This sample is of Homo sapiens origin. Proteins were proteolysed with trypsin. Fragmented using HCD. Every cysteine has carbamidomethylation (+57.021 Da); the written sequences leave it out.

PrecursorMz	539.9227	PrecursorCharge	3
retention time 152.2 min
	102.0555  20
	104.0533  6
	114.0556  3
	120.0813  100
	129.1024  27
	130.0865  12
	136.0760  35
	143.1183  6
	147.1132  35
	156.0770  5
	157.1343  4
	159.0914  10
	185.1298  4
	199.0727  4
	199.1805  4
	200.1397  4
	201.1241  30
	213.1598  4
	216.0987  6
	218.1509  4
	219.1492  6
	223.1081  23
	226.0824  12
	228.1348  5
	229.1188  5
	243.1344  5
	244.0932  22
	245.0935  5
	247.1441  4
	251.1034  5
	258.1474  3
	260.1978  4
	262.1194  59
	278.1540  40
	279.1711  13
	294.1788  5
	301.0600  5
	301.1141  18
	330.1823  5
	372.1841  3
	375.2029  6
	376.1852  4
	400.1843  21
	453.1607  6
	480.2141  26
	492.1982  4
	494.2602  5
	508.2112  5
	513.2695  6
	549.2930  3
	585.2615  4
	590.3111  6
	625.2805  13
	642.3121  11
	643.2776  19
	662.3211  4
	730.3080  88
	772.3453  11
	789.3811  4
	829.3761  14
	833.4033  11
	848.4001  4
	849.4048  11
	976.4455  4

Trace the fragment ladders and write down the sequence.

For the precursor at m/z 539.9227 in charge state 3+, the neutral mass is 1616.746 Da.

y ladder, starting at 19.018 for water plus a proton, read from the C-terminus:
y1 147.1132: +128.0954 = K
y2 278.1540: +131.0408 = M
y4 480.2141: +202.0601 = tentatively A + M, or D + S, order unknown
y5 643.2776: +163.0635 = Y
y6 730.3080: +87.0304 = S
y7 829.3761: +99.0681 = V
y8 976.4455: +147.0694 = F
Going from the last y ion to the whole peptide (MH+): 641.31 = a gap of unknown composition

Starting from a proton (1.007), the b series reads from the N-terminus:
b2 244.0932: +243.0859 = tentatively D + Q, or E + N, or G + W, order unknown
b3 301.1141: +57.0209 = G
b4 400.1843: +99.0702 = V
b5 513.2695: +113.0852 = L/I
b6 642.3121: +129.0426 = E
b7 789.3811: +147.0690 = F

Together the steps give [243.0859 Da]GVLEFVSY[202.0601 Da]MK, with each open stretch written as its mass. Mass does not tell L from I, so L stands for either.

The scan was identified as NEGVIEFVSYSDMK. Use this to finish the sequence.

NE weighs 243.086, for the gap of 243.0859.
SD weighs 202.059, for the gap of 202.0601.
Calculated mass 1616.739 Da; observed 1616.746 Da.

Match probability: 99%
Fragment annotation: {"102.0555": "imm(E)", "104.0533": "imm(M)", "120.0813": "imm(F)", "129.1024": "y1-18", "130.0865": "y1-17", "136.0760": "imm(Y)", "147.1132": "y1", "213.1598": "int. VI", "216.0987": "a2", "219.1492": "int. FV-28", "223.1081": "int. SY-28", "226.0824": "b2-18", "243.1344": "int. IE", "244.0932": "b2", "247.1441": "int. FV", "251.1034": "int. SY", "278.1540": "y2", "301.1141": "b3", "376.1852": "int. EFV", "400.1843": "b4", "453.1607": "int. SYSD", "480.2141": "y4", "513.2695": "b5", "625.2805": "b6-17", "642.3121": "b6", "643.2776": "y5", "730.3080": "y6", "772.3453": "b7-17", "789.3811": "b7", "829.3761": "y7", "976.4455": "y8"}